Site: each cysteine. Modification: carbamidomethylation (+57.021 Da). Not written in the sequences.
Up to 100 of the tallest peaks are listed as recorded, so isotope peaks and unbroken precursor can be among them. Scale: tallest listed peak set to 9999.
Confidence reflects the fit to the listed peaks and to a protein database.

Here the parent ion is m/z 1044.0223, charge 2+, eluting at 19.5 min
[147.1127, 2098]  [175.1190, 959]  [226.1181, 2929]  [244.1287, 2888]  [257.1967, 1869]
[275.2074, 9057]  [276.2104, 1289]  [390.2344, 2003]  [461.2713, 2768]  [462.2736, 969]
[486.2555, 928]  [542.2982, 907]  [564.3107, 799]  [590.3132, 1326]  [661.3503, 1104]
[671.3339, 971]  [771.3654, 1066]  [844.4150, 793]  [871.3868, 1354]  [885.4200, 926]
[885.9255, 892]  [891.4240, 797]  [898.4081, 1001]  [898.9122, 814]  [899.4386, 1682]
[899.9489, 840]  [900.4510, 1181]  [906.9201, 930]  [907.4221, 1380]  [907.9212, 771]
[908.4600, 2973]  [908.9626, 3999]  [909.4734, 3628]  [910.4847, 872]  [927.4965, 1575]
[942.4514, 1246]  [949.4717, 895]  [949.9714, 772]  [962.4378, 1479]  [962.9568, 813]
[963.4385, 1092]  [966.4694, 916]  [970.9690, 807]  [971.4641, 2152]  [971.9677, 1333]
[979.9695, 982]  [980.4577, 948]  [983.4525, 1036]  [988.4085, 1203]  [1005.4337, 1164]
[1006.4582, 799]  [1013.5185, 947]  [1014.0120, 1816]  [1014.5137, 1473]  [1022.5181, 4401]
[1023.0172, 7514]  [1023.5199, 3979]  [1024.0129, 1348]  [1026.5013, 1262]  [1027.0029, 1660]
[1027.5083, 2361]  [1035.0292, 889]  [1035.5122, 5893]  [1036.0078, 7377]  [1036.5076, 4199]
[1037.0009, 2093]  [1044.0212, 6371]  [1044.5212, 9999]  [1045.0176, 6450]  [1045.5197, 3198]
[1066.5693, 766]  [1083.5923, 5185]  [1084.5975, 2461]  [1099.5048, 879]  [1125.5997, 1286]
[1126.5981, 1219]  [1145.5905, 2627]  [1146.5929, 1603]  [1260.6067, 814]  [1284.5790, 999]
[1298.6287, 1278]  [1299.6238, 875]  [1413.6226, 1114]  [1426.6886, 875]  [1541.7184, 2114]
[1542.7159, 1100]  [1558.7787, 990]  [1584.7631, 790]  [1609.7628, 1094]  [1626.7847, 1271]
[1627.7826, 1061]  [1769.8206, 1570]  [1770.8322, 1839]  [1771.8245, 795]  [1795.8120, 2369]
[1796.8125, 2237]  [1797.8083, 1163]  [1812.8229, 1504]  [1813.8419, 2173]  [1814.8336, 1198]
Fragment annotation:
m/z 147.1127: y1+
m/z 275.2074: y2+
m/z 390.2344: y3+
m/z 461.2713: y4+
m/z 590.3132: y5+
m/z 661.3503: y6+
m/z 1145.5905: y10+
m/z 1260.6067: y11+
m/z 1558.7787: y14+
m/z 844.4150: y15++
m/z 908.4600: y16++
m/z 942.4514: b8+
m/z 1298.6287: b11+
m/z 1426.6886: b12+
m/z 1812.8229: b16+
m/z 906.9201: b16++
m/z 970.9690: b17++
m/z 257.1967: y2-H2O+
m/z 1795.8120: b16-NH3+
m/z 898.4081: b16-NH3++
m/z 244.1287: a2+
m/z 1035.5122: parent-NH3++
m/z 1044.0212: parent++
m/z 276.2104: y2+ isotope
m/z 462.2736: y4+ isotope
m/z 898.9122: b16-NH3++ isotope
m/z 907.4221: b16++ isotope
m/z 907.9212: b16++ 2nd isotope
m/z 908.9626: y16++ isotope
m/z 1036.0078: parent-NH3++ isotope
m/z 1036.5076: parent-NH3++ 2nd isotope
m/z 1037.0009: parent-NH3++ 3rd isotope
m/z 1044.5212: parent++ isotope
m/z 1045.0176: parent++ 2nd isotope
m/z 1045.5197: parent++ 3rd isotope
m/z 1146.5929: y10+ isotope
m/z 1299.6238: b11+ isotope
m/z 1796.8125: b16-NH3+ isotope
m/z 1797.8083: b16-NH3+ 2nd isotope
Sequence: (carb)-LDKENAIDRAEQAEADKK
ID confidence: 0.50
Alternative assignments: (carb)-LDKENALDRAEQAEADKK 0.50
The sequence fits with Ile and with Leu.
Precursor neutral mass: 2086.030 Da

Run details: Taxon: Homo sapiens. Peptides were generated by digestion with trypsin. Fragmentation was carried out by HCD.